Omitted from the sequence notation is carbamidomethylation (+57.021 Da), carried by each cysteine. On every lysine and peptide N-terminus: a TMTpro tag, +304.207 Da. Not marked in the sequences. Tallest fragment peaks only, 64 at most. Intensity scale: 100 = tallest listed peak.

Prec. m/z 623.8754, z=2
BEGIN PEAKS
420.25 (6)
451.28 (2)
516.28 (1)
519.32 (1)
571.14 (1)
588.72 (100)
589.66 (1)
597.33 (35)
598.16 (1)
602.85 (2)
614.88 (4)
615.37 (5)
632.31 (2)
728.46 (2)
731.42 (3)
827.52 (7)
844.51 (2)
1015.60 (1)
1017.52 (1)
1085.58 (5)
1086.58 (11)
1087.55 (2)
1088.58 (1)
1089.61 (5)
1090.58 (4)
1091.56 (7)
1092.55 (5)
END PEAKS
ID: DVIVLGNGR (0.90)
Mods: only the fixed ones
Chemical formula: C48[13C]7H96N14[15N]2O16
Precursor error: -0.3 ppm
Share of listed intensity explained: 30%
Cleavages seen: 6 of 8
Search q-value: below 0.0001
Residues whose order the peaks leave open: G6-N7, G8-R9
Peaks accounted for: 420.25 b1; 519.32 b2; 597.33 y6-H2O; 598.16 y6-H2O 13C; 614.88 parent-H2O(2+); 632.31 b3; 728.46 y7; 731.42 b4; 827.52 y8; 844.51 b5; 1015.60 b7

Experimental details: The material is from Streptomyces formicae. The protein sample was treated with trypsin for digestion. How were the spectra acquired? On Orbitrap Eclipse, using CID. Expect fragment mass errors of up to 0.5 m/z.